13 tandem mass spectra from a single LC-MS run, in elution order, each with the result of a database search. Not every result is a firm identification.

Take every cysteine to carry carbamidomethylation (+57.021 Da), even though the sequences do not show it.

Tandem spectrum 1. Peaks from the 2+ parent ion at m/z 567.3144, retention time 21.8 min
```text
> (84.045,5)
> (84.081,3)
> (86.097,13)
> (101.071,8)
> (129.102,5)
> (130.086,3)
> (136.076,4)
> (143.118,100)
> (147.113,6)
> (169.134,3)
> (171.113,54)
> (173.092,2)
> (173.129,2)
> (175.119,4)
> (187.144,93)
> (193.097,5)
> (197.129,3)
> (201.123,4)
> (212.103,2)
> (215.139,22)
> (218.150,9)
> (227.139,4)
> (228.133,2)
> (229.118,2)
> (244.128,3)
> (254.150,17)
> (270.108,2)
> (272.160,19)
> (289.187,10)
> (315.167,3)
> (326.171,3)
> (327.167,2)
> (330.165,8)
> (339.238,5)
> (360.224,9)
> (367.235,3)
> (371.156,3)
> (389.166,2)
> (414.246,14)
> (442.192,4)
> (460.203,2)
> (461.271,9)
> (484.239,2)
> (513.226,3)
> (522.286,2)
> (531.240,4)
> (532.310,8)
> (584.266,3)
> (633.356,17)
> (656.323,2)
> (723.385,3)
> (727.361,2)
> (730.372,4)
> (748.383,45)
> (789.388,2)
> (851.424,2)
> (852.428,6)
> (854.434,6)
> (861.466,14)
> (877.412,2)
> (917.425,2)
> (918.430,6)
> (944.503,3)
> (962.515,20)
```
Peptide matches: no confident match

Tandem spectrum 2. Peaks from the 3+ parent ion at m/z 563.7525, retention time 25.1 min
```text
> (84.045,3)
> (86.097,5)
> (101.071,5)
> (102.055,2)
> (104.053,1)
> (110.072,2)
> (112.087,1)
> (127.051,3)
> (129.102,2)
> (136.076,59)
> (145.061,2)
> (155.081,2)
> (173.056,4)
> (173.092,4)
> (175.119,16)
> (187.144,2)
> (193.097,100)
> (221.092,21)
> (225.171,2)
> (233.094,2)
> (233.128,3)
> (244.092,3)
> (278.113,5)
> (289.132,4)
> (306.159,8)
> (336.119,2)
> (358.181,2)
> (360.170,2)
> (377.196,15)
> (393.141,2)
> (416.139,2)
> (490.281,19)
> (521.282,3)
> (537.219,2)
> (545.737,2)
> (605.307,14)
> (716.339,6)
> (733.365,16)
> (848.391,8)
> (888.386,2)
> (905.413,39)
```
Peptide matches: no confident match
A peptide near this m/z would explain some peaks: GYGDQDLAMR (2+), giving 175.119 [y1], 221.092 [b2], 278.113 [b3], 306.159 [y2], 377.196 [y3], 393.141 [b4], 490.281 [y4], 605.307 [y5], 733.365 [y6], 848.391 [y7], 905.413 [y8]

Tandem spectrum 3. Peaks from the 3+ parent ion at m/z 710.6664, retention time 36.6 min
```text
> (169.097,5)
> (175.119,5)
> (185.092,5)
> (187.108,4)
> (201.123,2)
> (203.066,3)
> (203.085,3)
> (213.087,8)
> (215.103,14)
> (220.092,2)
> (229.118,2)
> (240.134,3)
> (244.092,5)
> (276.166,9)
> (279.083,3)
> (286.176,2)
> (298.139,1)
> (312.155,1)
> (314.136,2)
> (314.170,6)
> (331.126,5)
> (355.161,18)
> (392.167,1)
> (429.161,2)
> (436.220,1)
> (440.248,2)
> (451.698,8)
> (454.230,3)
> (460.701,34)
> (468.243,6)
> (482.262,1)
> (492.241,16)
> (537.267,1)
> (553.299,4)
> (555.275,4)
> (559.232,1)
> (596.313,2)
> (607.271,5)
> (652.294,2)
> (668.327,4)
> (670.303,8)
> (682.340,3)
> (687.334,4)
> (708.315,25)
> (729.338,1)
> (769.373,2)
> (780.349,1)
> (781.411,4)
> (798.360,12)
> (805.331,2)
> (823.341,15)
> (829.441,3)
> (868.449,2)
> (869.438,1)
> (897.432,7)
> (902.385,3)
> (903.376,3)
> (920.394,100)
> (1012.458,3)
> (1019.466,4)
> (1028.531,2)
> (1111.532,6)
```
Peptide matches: none found

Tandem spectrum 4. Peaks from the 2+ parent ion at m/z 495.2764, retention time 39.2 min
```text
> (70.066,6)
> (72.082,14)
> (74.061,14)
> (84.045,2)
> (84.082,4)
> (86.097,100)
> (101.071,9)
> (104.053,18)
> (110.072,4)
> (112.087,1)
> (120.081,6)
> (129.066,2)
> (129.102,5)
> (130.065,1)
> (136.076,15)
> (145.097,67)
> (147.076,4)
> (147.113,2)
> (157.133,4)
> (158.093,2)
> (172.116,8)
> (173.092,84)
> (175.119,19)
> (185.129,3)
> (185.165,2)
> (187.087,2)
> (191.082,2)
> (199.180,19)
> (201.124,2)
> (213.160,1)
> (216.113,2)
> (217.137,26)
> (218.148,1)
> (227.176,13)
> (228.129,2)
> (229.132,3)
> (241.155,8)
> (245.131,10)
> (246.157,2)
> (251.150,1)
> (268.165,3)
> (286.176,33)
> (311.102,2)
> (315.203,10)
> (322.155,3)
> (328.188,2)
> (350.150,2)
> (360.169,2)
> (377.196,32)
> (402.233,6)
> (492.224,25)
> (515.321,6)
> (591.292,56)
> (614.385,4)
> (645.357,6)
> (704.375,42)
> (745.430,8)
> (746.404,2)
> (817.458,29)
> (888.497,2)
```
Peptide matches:
- MLMVISPAK, strong
Matched intensity: 29%
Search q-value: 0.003
Fragment matches: 86.097 [imm. L/I], 217.137 [a2], 104.053 [imm. M], 72.082 [imm. V], 315.203 [y3], 245.131 [b2], 745.430 [y7], 402.233 [y4], 70.066 [imm. P], 515.321 [y5], 129.102 [y1-H2O], 614.385 [y6], 84.082 [imm. K-NH3], 201.124 [y2-NH3], 147.113 [y1], 218.148 [y2]

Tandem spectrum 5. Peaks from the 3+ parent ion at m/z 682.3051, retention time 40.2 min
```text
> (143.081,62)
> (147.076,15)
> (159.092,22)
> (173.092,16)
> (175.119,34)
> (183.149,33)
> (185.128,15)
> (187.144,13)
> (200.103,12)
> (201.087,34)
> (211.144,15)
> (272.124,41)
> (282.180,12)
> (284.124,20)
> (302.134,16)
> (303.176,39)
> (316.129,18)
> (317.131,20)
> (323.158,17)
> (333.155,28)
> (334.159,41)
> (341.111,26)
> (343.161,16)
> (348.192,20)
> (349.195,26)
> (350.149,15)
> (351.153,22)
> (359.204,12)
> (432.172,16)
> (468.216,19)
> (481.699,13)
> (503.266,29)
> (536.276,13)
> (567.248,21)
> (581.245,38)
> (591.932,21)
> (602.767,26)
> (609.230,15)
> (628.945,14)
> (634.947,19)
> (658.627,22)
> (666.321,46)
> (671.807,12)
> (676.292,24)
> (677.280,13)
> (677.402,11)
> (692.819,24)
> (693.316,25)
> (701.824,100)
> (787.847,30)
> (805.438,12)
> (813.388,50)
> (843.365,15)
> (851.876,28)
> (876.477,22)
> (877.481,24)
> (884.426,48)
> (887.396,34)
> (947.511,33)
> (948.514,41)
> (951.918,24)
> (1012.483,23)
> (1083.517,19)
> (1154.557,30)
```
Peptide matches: unassigned

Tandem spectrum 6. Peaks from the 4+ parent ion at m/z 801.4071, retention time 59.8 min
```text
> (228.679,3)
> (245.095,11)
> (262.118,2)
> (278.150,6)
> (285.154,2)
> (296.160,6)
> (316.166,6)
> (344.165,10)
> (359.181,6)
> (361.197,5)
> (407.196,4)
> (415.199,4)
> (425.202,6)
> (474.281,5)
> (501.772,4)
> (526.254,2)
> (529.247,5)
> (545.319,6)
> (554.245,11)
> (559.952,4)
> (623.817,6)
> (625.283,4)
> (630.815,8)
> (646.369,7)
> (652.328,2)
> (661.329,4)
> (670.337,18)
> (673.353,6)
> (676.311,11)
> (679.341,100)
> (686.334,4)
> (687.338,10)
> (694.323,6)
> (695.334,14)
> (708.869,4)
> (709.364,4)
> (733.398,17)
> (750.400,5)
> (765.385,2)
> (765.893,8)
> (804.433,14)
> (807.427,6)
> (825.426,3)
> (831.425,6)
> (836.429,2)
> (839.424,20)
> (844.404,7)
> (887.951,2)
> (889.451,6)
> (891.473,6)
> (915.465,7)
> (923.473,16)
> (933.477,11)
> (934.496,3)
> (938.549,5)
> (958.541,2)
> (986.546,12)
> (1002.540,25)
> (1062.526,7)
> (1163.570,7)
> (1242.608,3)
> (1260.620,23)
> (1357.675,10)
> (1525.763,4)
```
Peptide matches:
- RKGM[Oxidation]DTLALPM[Oxidation]VANFPAPPTEEASTAIWR, very strong
Matched intensity: 78%
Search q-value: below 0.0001
Fragment matches: 679.341 [y12²⁺], 1002.540 [b9], 1260.620 [y11], 839.424 [b15²⁺], 670.337 [y12-H2O²⁺], 733.398 [y6], 923.473 [b17²⁺], 804.433 [y7], 245.095 [int PM[Oxidation]], 676.311 [int PM[Oxidation]VANF], 554.245 [int PPTEE], 933.477 [y8], 344.165 [b6-H2O²⁺], 1357.675 [y12], 765.893 [b14²⁺], 630.815 [y11²⁺], 1062.526 [y9], 646.369 [y5], 915.465 [y8-H2O], 1163.570 [y10], 296.160 [int PPT], 673.353 [b12²⁺], 623.817 [b11²⁺], 545.319 [y4], 425.202 [int PPTE], 316.166 [int FPA], 889.451 [b8], 278.150 [int PPT-H2O], 529.247 [int PM[Oxidation]VAN], 474.281 [y3], 361.197 [y2], 1525.763 [y14], 559.952 [b15³⁺], 708.869 [b13²⁺], 415.199 [int PM[Oxidation]VA], 501.772 [b9²⁺], 625.283 [int PPTEEA], 1242.608 [y11-H2O], 262.118 [int NF], 887.951 [b16²⁺], 285.154 [int VAN]

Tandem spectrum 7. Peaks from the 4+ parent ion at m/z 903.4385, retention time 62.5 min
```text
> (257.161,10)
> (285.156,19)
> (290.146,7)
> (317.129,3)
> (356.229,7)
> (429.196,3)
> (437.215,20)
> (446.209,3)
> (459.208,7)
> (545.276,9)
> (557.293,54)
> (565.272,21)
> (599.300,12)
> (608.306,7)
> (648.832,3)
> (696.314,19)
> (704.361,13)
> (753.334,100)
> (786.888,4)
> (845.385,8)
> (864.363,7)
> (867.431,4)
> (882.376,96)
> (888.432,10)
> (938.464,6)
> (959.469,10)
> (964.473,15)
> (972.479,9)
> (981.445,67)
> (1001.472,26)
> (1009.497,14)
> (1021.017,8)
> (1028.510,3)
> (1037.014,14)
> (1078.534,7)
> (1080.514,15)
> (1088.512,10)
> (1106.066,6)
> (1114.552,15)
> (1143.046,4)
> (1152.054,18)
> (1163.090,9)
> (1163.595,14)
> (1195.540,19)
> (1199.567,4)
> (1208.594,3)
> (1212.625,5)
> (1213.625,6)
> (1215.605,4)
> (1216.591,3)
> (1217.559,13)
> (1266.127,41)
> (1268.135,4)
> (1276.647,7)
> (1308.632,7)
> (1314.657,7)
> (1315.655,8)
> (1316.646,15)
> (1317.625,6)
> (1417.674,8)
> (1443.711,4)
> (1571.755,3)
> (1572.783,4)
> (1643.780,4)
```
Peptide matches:
- AMDKVGNEGVITVEEAKTAETELDVVEGMQFDR, very strong
Matched intensity: 68%
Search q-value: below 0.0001
Fragment matches: 753.334 [y6], 882.376 [y7], 981.445 [y8], 1266.127 [b24²⁺], 1001.472 [b10], 565.272 [y4], 437.215 [y3], 696.314 [y5], 1195.540 [y10], 1152.054 [b22²⁺], 1114.552 [b11], 1080.514 [y9], 1037.014 [b20²⁺], 599.300 [b12-H2O²⁺], 545.276 [b5], 972.479 [b19²⁺], 845.385 [b8], 1315.655 [b25²⁺], 290.146 [y2], 459.208 [int TVEE], 864.363 [y7-H2O], 1078.534 [b21-H2O²⁺], 1308.632 [y11], 1314.657 [b13], 608.306 [b12²⁺], 1572.783 [b15], 1143.046 [b22-H2O²⁺], 1443.711 [b14], 1643.780 [b16], 1215.605 [b12], 786.888 [b15²⁺], 317.129 [int GMQ], 648.832 [b13-H2O²⁺], 446.209 [b4], 1028.510 [b20-NH3²⁺], 429.196 [int VEEA], 1208.594 [b23²⁺]
Likely co-fragmented peptide: GVGAVNGLLGEAVGKDYVAAYFPPESK (3+), giving 285.156 [b4], 557.293 [y5], 704.361 [y6], 867.431 [y7], 938.464 [y8], 1009.497 [y9]

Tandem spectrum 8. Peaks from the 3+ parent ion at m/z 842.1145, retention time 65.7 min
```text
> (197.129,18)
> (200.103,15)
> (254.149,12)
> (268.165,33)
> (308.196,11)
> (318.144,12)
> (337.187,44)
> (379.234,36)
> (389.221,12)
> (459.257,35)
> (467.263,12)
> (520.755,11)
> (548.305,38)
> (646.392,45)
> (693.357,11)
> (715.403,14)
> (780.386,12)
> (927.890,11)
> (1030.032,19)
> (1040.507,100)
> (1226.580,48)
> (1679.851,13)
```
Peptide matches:
- AQPVAPPIAPGVTVWPYSSFGPTGK, strong
Matched intensity: 65%
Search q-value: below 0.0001
Fragment matches: 1040.507 [y10], 1226.580 [y11], 379.234 [int APPI], 459.257 [y5], 268.165 [int PVA], 197.129 [int PV], 200.103 [b2], 1679.851 [y16], 780.386 [y8], 467.263 [b5], 254.149 [int PGV], 693.357 [y7], 520.755 [y10²⁺], 308.196 [int PPI]

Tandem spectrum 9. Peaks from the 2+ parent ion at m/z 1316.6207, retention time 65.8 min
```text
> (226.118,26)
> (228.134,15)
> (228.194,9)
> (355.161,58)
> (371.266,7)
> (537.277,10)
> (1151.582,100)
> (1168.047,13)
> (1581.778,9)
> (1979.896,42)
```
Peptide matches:
- GVAAPQEPDWSDLDPEGLAFAYQR, weak
Fragment matches: 1151.582 [y10], 355.161 [int PQE], 1979.896 [y17], 226.118 [int PQ], 228.134 [b3], 537.277 [y4]

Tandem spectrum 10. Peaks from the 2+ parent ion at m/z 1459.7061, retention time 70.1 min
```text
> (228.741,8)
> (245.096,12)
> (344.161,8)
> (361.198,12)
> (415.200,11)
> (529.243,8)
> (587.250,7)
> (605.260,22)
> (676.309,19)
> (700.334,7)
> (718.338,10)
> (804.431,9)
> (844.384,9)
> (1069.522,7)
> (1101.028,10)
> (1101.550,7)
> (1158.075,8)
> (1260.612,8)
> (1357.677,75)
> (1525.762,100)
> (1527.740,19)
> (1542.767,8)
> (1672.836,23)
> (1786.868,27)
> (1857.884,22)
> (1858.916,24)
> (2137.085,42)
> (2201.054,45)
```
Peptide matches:
- GM[Oxidation]DTLALPM[Oxidation]VANFPAPPTEEASTAIWR, strong
Matched intensity: 77%
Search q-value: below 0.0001
Fragment matches: 1525.762 [y14], 1357.677 [y12], 2201.054 [y20], 1786.868 [y16], 1672.836 [y15], 605.260 [b6], 1857.884 [y17], 676.309 [int PM[Oxidation]VANF], 361.198 [y2], 245.096 [int PM[Oxidation]], 415.200 [int PM[Oxidation]VA], 1101.028 [y20²⁺], 718.338 [b7], 804.431 [y7], 529.243 [int PM[Oxidation]VAN], 1260.612 [y11], 344.161 [int PM[Oxidation]V], 700.334 [b7-H2O], 587.250 [b6-H2O]

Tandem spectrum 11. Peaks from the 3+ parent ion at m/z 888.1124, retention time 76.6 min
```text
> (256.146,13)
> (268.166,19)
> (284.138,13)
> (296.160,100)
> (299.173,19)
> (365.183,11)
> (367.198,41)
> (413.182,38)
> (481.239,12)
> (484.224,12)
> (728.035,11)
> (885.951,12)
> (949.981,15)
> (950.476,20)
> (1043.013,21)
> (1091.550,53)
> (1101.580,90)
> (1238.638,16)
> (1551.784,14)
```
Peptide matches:
- [Gln->pyro-Glu]-QALANPWEAFLEAHPVGSTVEGEVK, strong
Matched intensity: 91%
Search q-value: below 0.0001
Fragment matches: 296.160 [b3], 1101.580 [y11], 1091.550 [y20²⁺], 367.198 [b4], 413.182 [int PWE], 1043.013 [y19²⁺], 950.476 [y18²⁺ 13C], 268.166 [a3], 299.173 [int LAN], 1238.638 [y12], 949.981 [y18²⁺], 1551.784 [y15], 256.146 [int PW-CO], 284.138 [int PW], 481.239 [b5]

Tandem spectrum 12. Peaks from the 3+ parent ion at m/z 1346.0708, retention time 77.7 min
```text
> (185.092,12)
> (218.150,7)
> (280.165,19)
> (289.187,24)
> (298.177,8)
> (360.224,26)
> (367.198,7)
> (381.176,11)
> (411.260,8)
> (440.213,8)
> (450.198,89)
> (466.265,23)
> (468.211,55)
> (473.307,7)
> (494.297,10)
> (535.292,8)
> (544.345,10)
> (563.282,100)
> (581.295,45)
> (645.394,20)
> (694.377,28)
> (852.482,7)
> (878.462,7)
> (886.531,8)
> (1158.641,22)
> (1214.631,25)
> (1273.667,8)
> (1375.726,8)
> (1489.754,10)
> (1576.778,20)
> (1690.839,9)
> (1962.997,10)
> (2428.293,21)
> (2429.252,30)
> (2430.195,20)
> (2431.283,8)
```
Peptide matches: unassigned

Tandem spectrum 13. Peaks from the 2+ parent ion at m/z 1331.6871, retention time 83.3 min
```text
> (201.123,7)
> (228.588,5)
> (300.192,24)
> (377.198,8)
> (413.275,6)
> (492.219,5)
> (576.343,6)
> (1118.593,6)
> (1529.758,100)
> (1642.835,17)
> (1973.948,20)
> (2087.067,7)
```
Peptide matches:
- SLVLYIDDTLPNAEETALLVDMAR, strong
Matched intensity: 98%
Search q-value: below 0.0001
Fragment matches: 1529.758 [y14], 300.192 [b3], 1973.948 [y18], 1642.835 [y15], 377.198 [y3], 201.123 [b2], 2087.067 [y19], 576.343 [b5], 413.275 [b4], 1118.593 [y10], 492.219 [y4]

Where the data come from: This one is from Caulobacter vibrioides. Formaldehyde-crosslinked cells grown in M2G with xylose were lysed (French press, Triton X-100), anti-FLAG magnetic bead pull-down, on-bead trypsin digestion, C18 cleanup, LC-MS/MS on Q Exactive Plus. Experimental condition: strain: NA1000 derivative; material: cells; extract: anti-FLAG co-immunoprecipitation after formaldehyde crosslinking. Protease used: trypsin. The peptide ions were fragmented by HCD; the mass spectrometer was Q Exactive Plus.